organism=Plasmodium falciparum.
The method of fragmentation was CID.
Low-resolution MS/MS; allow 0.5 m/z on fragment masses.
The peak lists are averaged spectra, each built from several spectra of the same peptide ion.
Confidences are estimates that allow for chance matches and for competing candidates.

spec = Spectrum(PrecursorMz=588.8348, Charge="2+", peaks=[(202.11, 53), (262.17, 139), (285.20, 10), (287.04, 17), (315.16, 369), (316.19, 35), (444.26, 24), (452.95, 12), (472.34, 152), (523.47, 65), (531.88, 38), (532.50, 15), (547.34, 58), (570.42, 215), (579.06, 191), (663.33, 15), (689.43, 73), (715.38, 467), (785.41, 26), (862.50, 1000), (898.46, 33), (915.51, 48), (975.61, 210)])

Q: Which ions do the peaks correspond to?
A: 262.17 = y2; 715.38 = y6; 862.50 = y7; 975.61 = y8; 531.88 = y9(2+); 202.11 = b2; 315.16 = b3; 915.51 = b8; 472.34 = y4-NH3; 444.26 = b4-H2O; 785.41 = b7-NH3; 898.46 = b8-NH3; 547.34 = a5

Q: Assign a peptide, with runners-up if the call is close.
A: NSLFLINIDK
Posterior probability: 0.99
Competing matches: none

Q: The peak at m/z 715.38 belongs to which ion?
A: The ion y6 gives the peak at m/z 715.38; it corresponds to the last 6 residues (LINIDK), charge 1+.

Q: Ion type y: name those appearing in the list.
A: y2, y6, y7, y8 and y9.

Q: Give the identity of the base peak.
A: Ion: y7. m/z: 862.50. Corresponds to the last 7 residues (FLINIDK), charge 1+.